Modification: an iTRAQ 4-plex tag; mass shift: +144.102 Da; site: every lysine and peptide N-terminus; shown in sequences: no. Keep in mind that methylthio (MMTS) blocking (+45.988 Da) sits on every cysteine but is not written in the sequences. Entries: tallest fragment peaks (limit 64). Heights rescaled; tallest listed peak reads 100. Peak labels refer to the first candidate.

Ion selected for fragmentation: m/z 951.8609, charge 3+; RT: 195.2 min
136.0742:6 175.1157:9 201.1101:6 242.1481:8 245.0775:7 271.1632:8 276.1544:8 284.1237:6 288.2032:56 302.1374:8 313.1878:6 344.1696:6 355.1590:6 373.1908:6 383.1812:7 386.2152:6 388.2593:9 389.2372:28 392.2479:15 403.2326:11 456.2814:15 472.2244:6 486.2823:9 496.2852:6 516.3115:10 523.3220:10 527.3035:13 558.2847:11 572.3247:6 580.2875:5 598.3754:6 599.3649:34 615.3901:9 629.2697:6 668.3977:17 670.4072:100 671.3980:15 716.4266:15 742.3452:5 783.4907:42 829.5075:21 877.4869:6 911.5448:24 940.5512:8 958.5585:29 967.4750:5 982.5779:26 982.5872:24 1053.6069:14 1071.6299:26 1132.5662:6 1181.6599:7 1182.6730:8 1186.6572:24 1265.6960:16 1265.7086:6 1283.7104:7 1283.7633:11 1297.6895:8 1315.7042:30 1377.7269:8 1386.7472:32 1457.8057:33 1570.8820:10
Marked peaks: y1 +R (175.1157) | y2 +L (288.2032) | y3 +D (403.2326) | y4 +I (516.3115) | y5 +V (615.3901) | y6 +T (716.4266) | y7 +L (829.5075) | y8 +E (958.5585) | y9 +I (1071.6299) | y10 +D (1186.6572) | y11 +E (1315.7042) | y12 +A (1386.7472) | y13 +A (1457.8057) | y14 +L (1570.8820) | b1 +M (276.1544) | b2 +L (389.2372) | b3 +P (486.2823) | b4 +L (599.3649) | b5 +A (670.4072) | b6 +L (783.4907) | b7 +Q (911.5448) | b8 +A (982.5872) | b9 +A (1053.6069) | b10 +E (1182.6730) | b11 +T (1283.7104) | y8-H2O (940.5512) | y11-H2O (1297.6895) | b11-H2O (1265.7086) | internal LQ (242.1481) | internal ED (245.0775) | internal ALQ (313.1878) | internal PLALQ (523.3220)
First choice: MLPLALQAAETLAAEDIELTVIDLR
Est. probability: 0.99
Chemical formula: C124[13C]3H217N30[15N]O40S | Monoisotopic mass: 2852.5691 Da | Explained intensity: 70% | Bonds covered: 24 of 24 | Species: Acidithiobacillus ferrooxidans

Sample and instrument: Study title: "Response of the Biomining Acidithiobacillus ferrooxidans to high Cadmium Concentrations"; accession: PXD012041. The sample comes from Acidithiobacillus ferrooxidans ATCC 53993. Experimental condition: strain: ATCC 53993; material: cells; itraq mix: control (114), adapted to 100 mM CdSO4 (115), 60 min shock in 75 mM CdSO4 (116). The protein sample was treated with trypsin for digestion. Source instrument: TripleTOF 5600.